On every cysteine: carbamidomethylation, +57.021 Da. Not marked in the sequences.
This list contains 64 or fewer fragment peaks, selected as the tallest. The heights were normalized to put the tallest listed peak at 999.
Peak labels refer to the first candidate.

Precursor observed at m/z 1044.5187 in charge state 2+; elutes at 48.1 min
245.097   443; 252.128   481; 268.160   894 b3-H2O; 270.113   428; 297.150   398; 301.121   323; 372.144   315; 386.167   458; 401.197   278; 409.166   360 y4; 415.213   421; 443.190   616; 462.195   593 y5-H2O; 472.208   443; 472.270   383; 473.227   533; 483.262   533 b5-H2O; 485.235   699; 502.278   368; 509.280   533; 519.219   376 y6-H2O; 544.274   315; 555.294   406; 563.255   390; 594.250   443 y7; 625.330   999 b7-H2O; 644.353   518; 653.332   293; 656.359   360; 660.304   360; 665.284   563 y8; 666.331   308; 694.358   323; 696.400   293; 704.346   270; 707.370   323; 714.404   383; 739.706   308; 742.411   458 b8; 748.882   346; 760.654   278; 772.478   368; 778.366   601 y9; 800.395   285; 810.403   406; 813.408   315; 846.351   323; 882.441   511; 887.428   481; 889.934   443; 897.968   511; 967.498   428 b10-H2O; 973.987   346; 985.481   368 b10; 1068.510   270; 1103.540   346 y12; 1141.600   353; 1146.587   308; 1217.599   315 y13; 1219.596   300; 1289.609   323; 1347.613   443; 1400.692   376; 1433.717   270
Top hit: VSVNTAAVENPDLIAGGADAFG - fairly high
Explained intensity: 27%
Bonds covered: 7 of 21
Termini: one end was not made by the enzyme
Stretches of unproven order: V1-V8, P11-L13, G16-A18, D19-G22

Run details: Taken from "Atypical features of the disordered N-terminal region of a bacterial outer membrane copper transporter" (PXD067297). Species of origin: Caulobacter vibrioides NA1000. Proteins were proteolysed with trypsin. Measurements were performed with timsTOF Pro as the instrument.